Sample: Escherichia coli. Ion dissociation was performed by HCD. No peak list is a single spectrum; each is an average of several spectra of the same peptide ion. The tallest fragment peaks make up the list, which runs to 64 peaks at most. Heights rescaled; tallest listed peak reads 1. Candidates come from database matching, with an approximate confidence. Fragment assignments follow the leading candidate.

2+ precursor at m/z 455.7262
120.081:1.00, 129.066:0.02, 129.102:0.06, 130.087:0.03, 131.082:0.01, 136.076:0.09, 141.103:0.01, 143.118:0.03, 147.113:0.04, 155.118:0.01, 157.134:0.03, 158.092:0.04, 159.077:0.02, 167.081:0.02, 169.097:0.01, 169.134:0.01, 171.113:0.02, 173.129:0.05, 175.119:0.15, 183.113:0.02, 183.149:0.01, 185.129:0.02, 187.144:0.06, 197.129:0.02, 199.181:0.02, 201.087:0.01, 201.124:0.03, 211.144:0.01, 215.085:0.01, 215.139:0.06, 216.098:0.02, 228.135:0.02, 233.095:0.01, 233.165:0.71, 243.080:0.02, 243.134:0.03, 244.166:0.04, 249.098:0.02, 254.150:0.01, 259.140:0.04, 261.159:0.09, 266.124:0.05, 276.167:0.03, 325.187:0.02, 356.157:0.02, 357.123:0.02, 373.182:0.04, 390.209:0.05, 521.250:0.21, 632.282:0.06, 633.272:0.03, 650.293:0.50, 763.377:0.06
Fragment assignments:
F immonium	120.081
y1-NH3	158.092
y1	175.119
internal IE-CO	215.139
internal NT	216.098
a2	233.165
internal IE	243.134
y2-NH3	259.140
b2	261.159
y2	276.167
y3-NH3	373.182
y5-H2O	632.282
y5-NH3	633.272
y5	650.293
y6	763.377
Rank 1: FIEMNTR 99%
Mods: none; Elemental formula: C39H63N11O12S; Theoretical neutral mass: 909.4378 Da; Share of listed intensity explained: 71%; Backbone bonds with an ion: 4 of 6; Organism: Escherichia coli